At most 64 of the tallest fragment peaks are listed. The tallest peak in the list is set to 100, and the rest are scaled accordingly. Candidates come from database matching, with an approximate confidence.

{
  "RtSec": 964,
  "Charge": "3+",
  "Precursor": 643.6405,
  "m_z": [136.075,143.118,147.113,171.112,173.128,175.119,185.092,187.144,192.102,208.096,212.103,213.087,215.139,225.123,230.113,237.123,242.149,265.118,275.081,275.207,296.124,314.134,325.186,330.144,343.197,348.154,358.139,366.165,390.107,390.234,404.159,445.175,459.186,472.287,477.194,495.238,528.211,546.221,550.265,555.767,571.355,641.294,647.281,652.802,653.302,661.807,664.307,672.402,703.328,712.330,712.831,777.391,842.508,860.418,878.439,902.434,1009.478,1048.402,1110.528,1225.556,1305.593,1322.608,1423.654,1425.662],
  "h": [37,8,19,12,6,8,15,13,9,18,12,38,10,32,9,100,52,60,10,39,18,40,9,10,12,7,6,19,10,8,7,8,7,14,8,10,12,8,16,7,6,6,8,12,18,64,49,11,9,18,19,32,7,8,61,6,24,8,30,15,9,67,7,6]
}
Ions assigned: 147.113 = y1; 275.207 = y2; 390.234 = y3; 550.265 = y4; 664.307 = y5; 777.391 = y6; 878.439 = y7; 1009.478 = y8; 1110.528 = y9; 555.767 = y9^2; 1225.556 = y10; 1322.608 = y11; 661.807 = y11^2; 1423.654 = y12; 712.330 = y12^2; 242.149 = b2; 343.197 = b3; 647.281 = y5-17; 652.802 = y11-18^2; 703.328 = y12-18^2; 225.123 = b2-17; 325.186 = b3-18; 185.092 = internal-PD-28; 187.144 = internal-TI-28; 212.103 = internal-QT-18; 213.087 = internal-PD; 215.139 = internal-TI; 230.113 = internal-QT; 237.123 = internal-TY-28; 265.118 = internal-TY; 275.081 = internal-NC(cam); 296.124 = internal-TPD-18; 314.134 = internal-TPD; 348.154 = internal-TYT-18; 366.165 = internal-TYT; 390.107 = internal-NC(cam)D; 404.159 = internal-C(cam)DK; 445.175 = internal-PDTM; 477.194 = internal-YTPD; 546.221 = internal-PDTMT; 136.075 = immonium Y; 653.302 = y11-18^2 isotope; 712.831 = y12^2 isotope
Top candidate: IQTYTPDTMTINC(cam)DKK (99%)
Mods: carbamidomethylation on C13; Formula: C81H133N21O29S2; Error: -1.2 ppm; Intensity explained: 85%; Bonds covered: 14 of 15; Protein match: Pseudaminic acid synthase (Cthe_2229, A3DHK2); Residues: 53-68; Neutral mass: 1927.900 Da

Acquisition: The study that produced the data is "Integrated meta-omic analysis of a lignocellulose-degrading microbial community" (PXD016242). Sample conditions: organism: SEM1b microbial consortium (Ruminiclostridium thermocellum, Coprothermobacter proteolyticus, Methanothermobacter thermautotrophicus and others); material: cells from culture; medium: spruce cellulose medium; time: 13 h. Proteins were subjected to digestion with trypsin. Which instrument and fragmentation? Q Exactive and HCD.